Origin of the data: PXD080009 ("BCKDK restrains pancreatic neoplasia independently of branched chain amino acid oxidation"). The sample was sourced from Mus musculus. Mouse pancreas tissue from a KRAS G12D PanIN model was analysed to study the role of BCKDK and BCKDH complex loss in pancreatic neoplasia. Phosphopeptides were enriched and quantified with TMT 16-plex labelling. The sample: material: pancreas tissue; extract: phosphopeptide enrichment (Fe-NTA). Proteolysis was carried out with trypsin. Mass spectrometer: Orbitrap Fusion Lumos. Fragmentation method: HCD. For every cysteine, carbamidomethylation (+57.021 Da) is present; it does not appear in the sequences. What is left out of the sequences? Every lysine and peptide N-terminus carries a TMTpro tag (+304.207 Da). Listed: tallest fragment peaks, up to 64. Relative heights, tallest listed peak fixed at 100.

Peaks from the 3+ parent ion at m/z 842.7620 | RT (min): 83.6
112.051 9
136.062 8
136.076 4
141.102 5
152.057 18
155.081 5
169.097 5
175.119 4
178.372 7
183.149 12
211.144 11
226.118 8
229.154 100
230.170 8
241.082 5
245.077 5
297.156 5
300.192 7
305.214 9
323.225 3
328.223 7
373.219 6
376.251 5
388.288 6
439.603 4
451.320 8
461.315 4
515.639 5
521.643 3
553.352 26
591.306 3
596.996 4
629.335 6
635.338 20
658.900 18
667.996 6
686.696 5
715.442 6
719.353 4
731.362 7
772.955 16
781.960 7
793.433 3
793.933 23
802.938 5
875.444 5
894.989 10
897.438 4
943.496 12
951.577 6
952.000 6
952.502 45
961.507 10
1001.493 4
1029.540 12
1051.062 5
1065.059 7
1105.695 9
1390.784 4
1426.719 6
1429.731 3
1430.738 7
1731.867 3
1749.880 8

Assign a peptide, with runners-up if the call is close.
RKPDQT[+79.9663]LDEDDPGAAPL [99%]

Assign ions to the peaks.
mz,ion
141.102,int. AP-CO
155.081,int. PG
169.097,int. AP
211.144,y2-H2O
226.118,int. PGA
229.154,y2
245.077,int. DE
297.156,int. PGAA
300.192,y3
305.214,cleaved tag
461.315,b1
553.352,b4^2+
658.900,b6-H3PO4^2+
715.442,b7-H3PO4^2+
772.955,b8-H3PO4^2+
894.989,b10-H3PO4^2+
952.502,b11-H3PO4^2+
1001.493,b11^2+
1029.540,b13-H3PO4^2+
1065.059,b14-H3PO4^2+
1105.695,b4

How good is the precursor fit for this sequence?
Using the theoretical m/z of 842.7626, one obtains an error of -0.7 ppm.

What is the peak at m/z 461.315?
The ion at m/z 461.315 is b1, corresponding to the first residue (R), charge 1+.

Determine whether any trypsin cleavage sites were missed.
1, on the C-terminal side of R1.

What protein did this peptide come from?
Basigin (Bsg, P18572), residues 353 to 369.